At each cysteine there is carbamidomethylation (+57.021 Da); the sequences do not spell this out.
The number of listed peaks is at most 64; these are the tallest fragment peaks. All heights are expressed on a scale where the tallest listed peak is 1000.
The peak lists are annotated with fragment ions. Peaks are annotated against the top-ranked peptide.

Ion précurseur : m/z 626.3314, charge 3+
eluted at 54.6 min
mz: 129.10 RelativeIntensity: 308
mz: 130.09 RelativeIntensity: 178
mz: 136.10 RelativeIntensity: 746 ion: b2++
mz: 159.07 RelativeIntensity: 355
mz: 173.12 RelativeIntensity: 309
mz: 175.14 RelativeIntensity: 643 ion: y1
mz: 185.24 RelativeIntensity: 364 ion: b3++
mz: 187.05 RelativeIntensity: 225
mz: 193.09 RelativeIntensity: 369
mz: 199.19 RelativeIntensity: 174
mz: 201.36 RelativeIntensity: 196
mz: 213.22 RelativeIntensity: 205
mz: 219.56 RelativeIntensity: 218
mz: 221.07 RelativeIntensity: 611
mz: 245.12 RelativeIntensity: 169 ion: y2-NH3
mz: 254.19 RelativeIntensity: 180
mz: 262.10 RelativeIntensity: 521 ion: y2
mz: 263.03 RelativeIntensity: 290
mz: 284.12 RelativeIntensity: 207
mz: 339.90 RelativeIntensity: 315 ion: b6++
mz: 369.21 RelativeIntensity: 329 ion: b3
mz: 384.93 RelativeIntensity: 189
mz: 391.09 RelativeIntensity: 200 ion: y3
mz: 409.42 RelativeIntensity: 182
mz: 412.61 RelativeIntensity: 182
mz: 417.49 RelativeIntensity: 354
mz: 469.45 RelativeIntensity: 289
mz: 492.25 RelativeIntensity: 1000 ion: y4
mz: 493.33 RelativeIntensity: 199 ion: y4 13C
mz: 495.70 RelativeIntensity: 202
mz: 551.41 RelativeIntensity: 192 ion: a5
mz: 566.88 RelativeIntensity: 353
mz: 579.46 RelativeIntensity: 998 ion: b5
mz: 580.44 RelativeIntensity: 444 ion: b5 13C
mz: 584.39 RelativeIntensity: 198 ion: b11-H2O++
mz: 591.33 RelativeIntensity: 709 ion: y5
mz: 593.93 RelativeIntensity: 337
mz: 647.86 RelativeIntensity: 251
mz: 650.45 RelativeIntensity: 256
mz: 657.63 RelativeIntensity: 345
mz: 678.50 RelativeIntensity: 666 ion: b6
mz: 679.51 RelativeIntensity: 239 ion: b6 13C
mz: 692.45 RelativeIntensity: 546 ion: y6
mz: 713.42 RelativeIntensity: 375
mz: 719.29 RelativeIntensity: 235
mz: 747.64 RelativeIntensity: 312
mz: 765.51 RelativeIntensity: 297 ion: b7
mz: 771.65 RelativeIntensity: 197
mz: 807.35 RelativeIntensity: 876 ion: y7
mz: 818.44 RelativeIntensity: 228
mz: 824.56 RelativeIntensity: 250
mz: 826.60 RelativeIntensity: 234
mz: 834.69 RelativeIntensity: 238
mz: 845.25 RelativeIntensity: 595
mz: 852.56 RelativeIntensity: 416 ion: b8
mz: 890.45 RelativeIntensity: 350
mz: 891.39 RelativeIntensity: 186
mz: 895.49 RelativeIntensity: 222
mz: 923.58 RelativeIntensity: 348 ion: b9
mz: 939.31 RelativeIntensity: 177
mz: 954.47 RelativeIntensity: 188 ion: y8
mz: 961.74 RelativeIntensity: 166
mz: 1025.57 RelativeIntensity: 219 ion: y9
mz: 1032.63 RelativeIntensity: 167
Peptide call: LRVPLVSSAM[Oxidation]DTVTESR - 0.99
Elemental formula: C78H137N23O28S | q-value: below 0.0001 | Protein's organism: Mycolicibacterium smegmatis | Precursor neutral mass: 1875.972 Da | Residues the ladder does not order: L1-R2, P4-L5

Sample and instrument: The sample is from Mycolicibacterium smegmatis. Sample details: material: whole cells; medium: Middlebrook 7H9; time: mid-exponential phase (OD600 0.8); genotype: nagA deletion mutant. The sample was digested using trypsin. Instrument = Orbitrap Fusion. The fragment scans are low resolution (about ±0.5 m/z).